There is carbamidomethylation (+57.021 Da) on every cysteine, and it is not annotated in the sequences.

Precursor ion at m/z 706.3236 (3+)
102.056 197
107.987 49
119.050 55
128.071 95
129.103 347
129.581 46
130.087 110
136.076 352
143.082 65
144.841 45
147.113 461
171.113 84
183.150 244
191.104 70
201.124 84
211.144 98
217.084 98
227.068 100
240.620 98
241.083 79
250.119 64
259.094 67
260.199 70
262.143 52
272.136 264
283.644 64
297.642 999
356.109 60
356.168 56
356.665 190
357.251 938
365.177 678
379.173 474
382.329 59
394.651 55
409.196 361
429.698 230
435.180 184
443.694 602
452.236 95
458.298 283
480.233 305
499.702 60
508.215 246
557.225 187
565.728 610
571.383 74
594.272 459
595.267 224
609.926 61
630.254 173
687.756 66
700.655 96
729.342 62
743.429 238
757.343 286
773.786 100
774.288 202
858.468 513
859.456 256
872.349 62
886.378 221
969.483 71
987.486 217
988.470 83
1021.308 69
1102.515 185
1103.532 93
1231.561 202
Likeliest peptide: RDHANYEEDEN[Deamidated]GDITPIK (prob. 99%)
Molecular formula: C88H133N25O36
Error: +6.8 ppm
Share of listed intensity explained: 77%
Cleavages seen: 15 of 17
Protein's organism: Homo sapiens
Neutral mass: 2115.949 Da
Stretches of unproven order: R1-D2, G12-D13
Ion assignments:
102.056: imm. E
129.103: y(1)-H2O
130.087: y(1)-NH3
136.076: imm. Y
147.113: y(1)
183.150: PI-CO internal
211.144: PI internal
240.620: b(4)++
241.083: EE-H2O internal
259.094: EE internal
260.199: y(2)
272.136: b(2)
297.642: b(5)++
357.251: y(3)
379.173: b(6)++
409.196: b(3)
435.180: b(7)-NH3++
443.694: b(7)++
452.236: a(4)
458.298: y(4)
480.233: b(4)
499.702: b(8)-NH3++
508.215: b(8)++
557.225: b(9)-NH3++
565.728: b(9)++
571.383: y(5)
594.272: b(5)
630.254: b(10)++
687.756: b(11)++
700.655: precursor-NH3+++
729.342: a(6)
743.429: y(7)
757.343: b(6)
773.786: b(13)++
858.468: y(8)
872.349: b(15)-NH3++
886.378: b(7)
969.483: y(9)-H2O
987.486: y(9)
1102.515: y(10)
1231.561: y(11)

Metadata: Origin (species): Homo sapiens. Proteins were digested with trypsin. Precursor fragmentation: HCD.